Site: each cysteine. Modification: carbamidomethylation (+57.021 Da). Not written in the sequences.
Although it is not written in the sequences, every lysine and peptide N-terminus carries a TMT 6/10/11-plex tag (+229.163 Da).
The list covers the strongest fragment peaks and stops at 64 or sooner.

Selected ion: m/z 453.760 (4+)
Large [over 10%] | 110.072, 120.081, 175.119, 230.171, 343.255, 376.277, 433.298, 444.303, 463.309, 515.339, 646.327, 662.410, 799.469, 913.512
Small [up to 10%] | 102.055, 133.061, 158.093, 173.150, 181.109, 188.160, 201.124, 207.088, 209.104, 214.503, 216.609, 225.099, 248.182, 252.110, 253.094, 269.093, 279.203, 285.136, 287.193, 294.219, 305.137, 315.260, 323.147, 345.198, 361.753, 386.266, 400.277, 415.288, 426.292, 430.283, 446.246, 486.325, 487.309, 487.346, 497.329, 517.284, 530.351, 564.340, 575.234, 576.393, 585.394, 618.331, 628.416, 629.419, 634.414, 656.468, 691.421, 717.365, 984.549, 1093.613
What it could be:
1) ITAFHNAHDLSK	secure, 99%
PTMs: only the fixed ones; Chemical formula: C76[13C]8H132N20[15N]2O22; Intensity explained: 70%; Bonds covered: 11 of 11; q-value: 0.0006; Protein's organism: Homo sapiens; Observed mass: 1811.011 Da; Residues the ladder does not order: none
Ions assigned:
mz,ion
376.277,y1
463.309,y2
576.393,y3
691.421,y4
343.255,b1
444.303,b2
515.339,b3
662.410,b4
799.469,b5
913.512,b6
984.549,b7
426.292,b2-H2O
497.329,b3-H2O
315.260,a1
487.346,a3
634.414,a4
181.109,int. AH-CO
201.124,int. LS
209.104,int. AH
225.099,int. HD-CO
252.110,int. HN
253.094,int. HD
285.136,int. FH
323.147,int. HNA
110.072,imm H
120.081,imm F
230.171,cleaved tag

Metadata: Organism(s): Homo sapiens. Tryptic digestion, TMT 10-plex labelling of eight samples, pooling, basic reversed-phase HPLC into 12 fractions; each fraction analysed directly for proteome and after phosphopeptide enrichment; HCD on Q Exactive HF-X; MaxQuant/Andromeda peak lists. Recorded for this sample: strain: iPSC line with NKX2-1 GFP and SFTPC tdTomato reporters; material: iPSC-derived alveolar epithelial type 2 cells; genotype: doxycycline-inducible KRAS G12D in AAVS1; extract: whole proteome; tmt mix: doxycycline vs vehicle. The enzyme used for digestion was trypsin. Recorded on Q Exactive HF-X. The software merged each recognised isotope cluster into one peak at charge 1.